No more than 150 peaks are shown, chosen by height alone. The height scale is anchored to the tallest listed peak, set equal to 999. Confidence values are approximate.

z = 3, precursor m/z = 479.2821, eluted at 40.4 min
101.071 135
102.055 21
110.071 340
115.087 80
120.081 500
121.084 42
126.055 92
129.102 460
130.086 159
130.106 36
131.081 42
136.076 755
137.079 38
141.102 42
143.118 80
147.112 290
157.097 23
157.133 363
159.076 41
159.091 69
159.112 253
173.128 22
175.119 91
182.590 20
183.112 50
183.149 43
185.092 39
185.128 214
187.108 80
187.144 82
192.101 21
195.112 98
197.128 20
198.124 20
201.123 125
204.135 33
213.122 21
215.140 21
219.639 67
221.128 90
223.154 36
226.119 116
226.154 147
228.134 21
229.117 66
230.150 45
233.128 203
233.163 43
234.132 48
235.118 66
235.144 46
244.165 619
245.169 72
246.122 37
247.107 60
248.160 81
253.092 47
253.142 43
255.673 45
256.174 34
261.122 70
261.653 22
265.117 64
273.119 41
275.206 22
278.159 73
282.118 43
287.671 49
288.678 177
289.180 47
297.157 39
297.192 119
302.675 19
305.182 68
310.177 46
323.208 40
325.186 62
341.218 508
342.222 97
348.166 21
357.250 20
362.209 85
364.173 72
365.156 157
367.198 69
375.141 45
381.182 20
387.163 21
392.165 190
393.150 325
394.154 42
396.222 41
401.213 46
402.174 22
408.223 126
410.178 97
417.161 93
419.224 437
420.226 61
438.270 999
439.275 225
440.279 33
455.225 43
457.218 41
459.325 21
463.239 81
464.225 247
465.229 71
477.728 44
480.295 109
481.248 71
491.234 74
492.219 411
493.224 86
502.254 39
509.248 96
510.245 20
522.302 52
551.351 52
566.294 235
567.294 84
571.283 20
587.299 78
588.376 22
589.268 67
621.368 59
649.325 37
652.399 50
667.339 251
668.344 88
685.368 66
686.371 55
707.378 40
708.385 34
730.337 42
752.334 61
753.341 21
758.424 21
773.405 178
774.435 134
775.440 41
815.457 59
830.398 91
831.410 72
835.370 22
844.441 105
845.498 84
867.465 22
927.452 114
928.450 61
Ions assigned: 147.112 is y1+ | 244.165 is y2+ | 341.218 is y3+ | 438.270 is y4+ | 219.639 is y4++ | 551.351 is y5+ | 652.399 is y6+ | 815.457 is y7+ | 226.154 is b2+ | 297.192 is b3+ | 522.302 is b5+ | 261.653 is b5++ | 621.368 is b6+ | 129.102 is y1-H2O+ | 130.086 is y1-NH3+ | 323.208 is y3-H2O+ | 253.142 is b5-NH3++ | 302.675 is b6-NH3++ | 867.465 is b8-H2O+ | 297.157 is internal-APQ | 325.186 is internal-PQV | 396.222 is internal-APQV | 101.071 is imm(Q) | 136.076 is imm(Y) | 130.106 is y1-H2O+ 13C | 137.079 is imm(Y) 13C | 245.169 is y2+ 13C | 342.222 is y3+ 13C | 439.275 is y4+ 13C | 440.279 is y4+ 13C2
Matches:
- PKAPQVYTIPPPK (secure)
PTMs: none
Monoisotopic mass: 1434.8235 Da
Intensity explained: 34%
Bonds covered: 10 of 12
Observed mass: 1434.824 Da
Stretches of unproven order: P1-K2, P4-Q5

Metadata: The sample material stems from Drosophila melanogaster. Digestion was done with trypsin. Instrument = Q Exactive; fragmentation = HCD.